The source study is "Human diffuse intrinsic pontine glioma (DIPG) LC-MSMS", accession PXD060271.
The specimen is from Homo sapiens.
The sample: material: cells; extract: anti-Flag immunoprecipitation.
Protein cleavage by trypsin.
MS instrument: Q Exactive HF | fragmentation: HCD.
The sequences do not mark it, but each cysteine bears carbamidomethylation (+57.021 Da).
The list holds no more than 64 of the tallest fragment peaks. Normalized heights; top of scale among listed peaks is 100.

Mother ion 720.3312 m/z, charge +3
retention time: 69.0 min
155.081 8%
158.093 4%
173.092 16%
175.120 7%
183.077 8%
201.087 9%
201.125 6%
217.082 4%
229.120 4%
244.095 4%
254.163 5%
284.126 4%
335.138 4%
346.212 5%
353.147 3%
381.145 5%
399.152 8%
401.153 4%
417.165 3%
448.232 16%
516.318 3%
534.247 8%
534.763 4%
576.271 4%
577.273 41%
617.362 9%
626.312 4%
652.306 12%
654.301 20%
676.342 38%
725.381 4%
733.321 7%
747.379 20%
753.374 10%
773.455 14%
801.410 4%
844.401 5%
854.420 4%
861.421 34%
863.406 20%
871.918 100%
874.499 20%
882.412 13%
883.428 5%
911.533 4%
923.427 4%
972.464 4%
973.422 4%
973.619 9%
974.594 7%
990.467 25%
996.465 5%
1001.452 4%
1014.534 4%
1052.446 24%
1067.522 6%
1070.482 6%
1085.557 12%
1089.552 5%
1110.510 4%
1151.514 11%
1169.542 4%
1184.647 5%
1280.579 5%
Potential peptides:
1) EATDPRPCE[Methyl]VENAVESWR [fair]
2) EATDPR[Methyl]PCEVENAVESWR [speculative]
Measured neutral mass: 2157.972 Da
Peak labels (best match):
- 175.120: y1+
- 448.232: y3+
- 577.273: y4+
- 676.342: y5+
- 747.379: y6+
- 861.421: y7+
- 990.467: y8+
- 871.918: y14++
- 201.087: b2+
- 417.165: b4+
- 158.093: y1-NH3+
- 844.401: y7-NH3+
- 972.464: y8-H2O+
- 863.406: y14-NH3++
- 183.077: b2-H2O+
- 284.126: b3-H2O+
- 399.152: b4-H2O+
- 652.306: b6-H2O+
- 1052.446: b9-H2O+
- 1151.514: b10-H2O+
- 733.321: b13-H2O++
- 173.092: a2+
- 201.125: int VE-CO
- 217.082: int TD
- 229.120: int VE
- 244.095: int EN
- 254.163: int PR
- 654.301: int PRPCE[Methyl]
- 753.374: int PRPCE[Methyl]V